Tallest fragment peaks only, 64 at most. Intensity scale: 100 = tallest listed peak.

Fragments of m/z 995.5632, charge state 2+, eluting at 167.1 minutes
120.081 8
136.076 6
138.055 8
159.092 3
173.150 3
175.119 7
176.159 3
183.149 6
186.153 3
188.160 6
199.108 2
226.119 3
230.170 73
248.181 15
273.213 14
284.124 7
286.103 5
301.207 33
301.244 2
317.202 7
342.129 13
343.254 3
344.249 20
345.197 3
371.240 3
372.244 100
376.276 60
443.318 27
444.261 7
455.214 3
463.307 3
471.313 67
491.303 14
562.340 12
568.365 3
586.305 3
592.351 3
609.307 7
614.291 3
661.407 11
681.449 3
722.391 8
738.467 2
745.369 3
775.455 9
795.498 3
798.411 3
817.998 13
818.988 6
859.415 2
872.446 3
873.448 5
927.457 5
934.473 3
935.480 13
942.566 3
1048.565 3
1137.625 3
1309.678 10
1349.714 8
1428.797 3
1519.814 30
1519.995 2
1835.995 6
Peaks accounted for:
y1 +K[TMT6plex]	376.276
y2 +D	491.303
y3 +A	562.340
y4 +V	661.407
y5 +N	775.455
y6 +C[Carbamidomethyl]	935.480
y7 +L	1048.565
y10 +GGF	1309.678
y12 +PL	1519.814
b1 +[TMT6plex]-A	301.207
b2 +A	372.244
b3 +V	471.313
b4 +P	568.365
b5 +L	681.449
b6 +G	738.467
b7 +G	795.498
b8 +F	942.566
b12	1428.797
a1	273.213
a2	344.249
a3	443.318
imm(F)	120.081
intact tag	230.170
Top hit: [TMT6plex]-AAVPLGGFLC[Carbamidomethyl]NVADK[TMT6plex] - almost certain, 99%
PTMs: a TMT 6/10/11-plex tag on the N-terminus, carbamidomethylation on C10 and a TMT 6/10/11-plex tag on K15
Calculated mass: 1989.1123 Da
Precursor mass error: -0.2 ppm
Matched intensity: 72%
Backbone bonds with an ion: 14 of 14
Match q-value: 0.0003
Protein match: FAST kinase domain-containing protein 5, mitochondrial (FASTKD5, Q7L8L6)
Residues: 661-675
Species: Homo sapiens
Precursor neutral mass: 1989.112 Da
Residues whose order the peaks leave open: none

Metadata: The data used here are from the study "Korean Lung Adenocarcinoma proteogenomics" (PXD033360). The biological material was derived from Homo sapiens. Conditions of this sample: material: lung tissue; clinical group: never-smoker lung adenocarcinoma without EGFR or ALK alteration; extract: tryptic peptides, high-pH reversed-phase fraction, global proteome; fraction: 20. Digestion of the proteins employed trypsin. Measured on Q Exactive (HCD).